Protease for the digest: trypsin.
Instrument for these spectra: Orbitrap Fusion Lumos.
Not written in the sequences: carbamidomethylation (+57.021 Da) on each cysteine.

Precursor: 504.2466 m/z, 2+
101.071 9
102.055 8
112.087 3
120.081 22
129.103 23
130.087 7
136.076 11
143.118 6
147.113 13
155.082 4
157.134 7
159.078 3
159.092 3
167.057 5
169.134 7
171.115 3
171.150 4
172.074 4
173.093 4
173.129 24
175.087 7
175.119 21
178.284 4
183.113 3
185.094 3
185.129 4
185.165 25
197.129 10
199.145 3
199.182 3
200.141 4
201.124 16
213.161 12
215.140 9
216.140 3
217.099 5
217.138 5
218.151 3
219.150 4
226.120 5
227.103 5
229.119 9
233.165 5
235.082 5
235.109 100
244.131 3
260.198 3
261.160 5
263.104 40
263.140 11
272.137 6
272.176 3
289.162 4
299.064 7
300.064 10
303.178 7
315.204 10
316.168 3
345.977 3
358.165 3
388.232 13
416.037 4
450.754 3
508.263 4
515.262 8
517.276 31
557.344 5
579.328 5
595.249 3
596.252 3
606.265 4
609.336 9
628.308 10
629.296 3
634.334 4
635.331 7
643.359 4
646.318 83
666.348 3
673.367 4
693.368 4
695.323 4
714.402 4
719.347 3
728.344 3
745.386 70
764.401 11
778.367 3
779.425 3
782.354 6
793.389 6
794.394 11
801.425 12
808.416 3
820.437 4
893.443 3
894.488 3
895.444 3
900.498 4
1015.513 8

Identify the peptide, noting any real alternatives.
#1 DFVEEVNR | confident, 99%

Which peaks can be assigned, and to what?
175.119: y1, 289.162: y2, 388.232: y3, 517.276: y4, 646.318: y5, 745.386: y6, 263.104: b2, 272.137: y2-NH3, 628.308: y5-H2O, 629.296: y5-NH3, 235.109: a2, 201.124: int VE-CO, 229.119: int VE, 358.165: int VEE, 102.055: immonium E, 112.087: immonium R-NH3, 120.081: immonium F

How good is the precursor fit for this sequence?
m/z calculated: 504.2433. Resulting error: +6.6 ppm.